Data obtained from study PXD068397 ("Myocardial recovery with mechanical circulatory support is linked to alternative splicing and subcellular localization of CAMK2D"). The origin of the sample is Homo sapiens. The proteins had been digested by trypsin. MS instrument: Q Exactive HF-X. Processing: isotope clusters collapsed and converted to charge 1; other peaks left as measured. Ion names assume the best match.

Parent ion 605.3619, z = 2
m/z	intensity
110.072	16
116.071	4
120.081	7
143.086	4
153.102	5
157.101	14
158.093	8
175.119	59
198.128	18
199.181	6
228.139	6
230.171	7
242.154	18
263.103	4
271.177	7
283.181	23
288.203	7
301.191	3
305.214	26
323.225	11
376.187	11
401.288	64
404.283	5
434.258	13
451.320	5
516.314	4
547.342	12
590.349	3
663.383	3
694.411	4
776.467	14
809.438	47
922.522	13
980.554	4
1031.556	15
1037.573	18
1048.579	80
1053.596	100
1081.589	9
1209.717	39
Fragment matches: 175.119 [y1 +R], 288.203 [y2 +I], 401.288 [y3 +L], 516.314 [y4 +D], 663.383 [y5 +F], 776.467 [y6 +I], 434.258 [b1 +(+304.21)-E], 547.342 [b2 +I], 694.411 [b3 +F], 809.438 [b4 +D], 922.522 [b5 +L], 158.093 [y1-NH3], 271.177 [y2-NH3], 1209.717 [p], 376.187 [int IFD], 120.081 [Imm-F], 305.214 [cleaved tag]
First choice: (+304.21)-EIFDLIR
Posterior probability: 0.99
Theoretical neutral mass: 1208.7090 Da | Precursor error: +0.2 ppm | Backbone bonds with an ion: 6 of 6 | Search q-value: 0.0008 | Measured neutral mass: 1208.709 Da